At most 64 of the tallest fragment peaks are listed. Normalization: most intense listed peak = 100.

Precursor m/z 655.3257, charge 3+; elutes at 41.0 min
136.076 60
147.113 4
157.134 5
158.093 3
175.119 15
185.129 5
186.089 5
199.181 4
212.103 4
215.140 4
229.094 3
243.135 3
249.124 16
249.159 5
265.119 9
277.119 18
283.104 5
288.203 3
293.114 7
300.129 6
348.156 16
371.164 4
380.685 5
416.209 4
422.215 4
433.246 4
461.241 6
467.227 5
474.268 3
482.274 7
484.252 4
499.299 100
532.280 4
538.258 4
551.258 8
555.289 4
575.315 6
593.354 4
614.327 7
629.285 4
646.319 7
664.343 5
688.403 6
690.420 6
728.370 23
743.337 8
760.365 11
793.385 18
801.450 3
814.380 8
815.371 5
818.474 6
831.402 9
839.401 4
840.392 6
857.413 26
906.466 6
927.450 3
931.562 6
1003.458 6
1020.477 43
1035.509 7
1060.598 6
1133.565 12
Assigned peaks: {"175.119": "y1", "288.203": "y2", "499.299": "y4", "614.327": "y5", "728.370": "y6", "857.413": "y7", "1020.477": "y8", "1133.565": "y9", "277.119": "b2", "348.156": "b3", "461.241": "b4", "532.280": "b5", "646.319": "b6", "760.365": "b7", "831.402": "b8", "158.093": "y1-NH3", "482.274": "y4-NH3", "839.401": "y7-H2O", "840.392": "y7-NH3", "1003.458": "y8-NH3", "743.337": "b7-NH3", "814.380": "b8-NH3", "249.124": "a2", "433.246": "a4", "157.134": "int. AL-CO", "185.129": "int. AL", "186.089": "int. AN", "212.103": "int. PN", "229.094": "int. NN", "265.119": "int. YE-CO", "293.114": "int. YE", "300.129": "int. ANN", "136.076": "immonium Y"}
Ranked matches: {"FEALANNALYENDPNLR": "high, 99%"}
Mods: none
Calculated monoisotopic mass: 1962.9436 Da
Mass error: +6.0 ppm
Share of listed intensity explained: 75%
Cleavages seen: 14 of 16
Order not shown by the fragments: F1-E2, P14-N15

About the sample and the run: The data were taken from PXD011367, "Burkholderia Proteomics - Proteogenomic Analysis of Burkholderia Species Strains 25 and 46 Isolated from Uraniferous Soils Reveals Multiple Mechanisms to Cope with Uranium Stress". The biological source of the sample is Burkholderia sp. H5.7(2011). Recorded for this sample: strain: SRS-46; genome: SAMN08567954; material: cells; treatment: untreated (no uranium); dose: 0 µM uranium; time: 1 day; medium: 4 M medium with 0.04% yeast extract. Protein digestion was performed with trypsin. MS used: Q Exactive.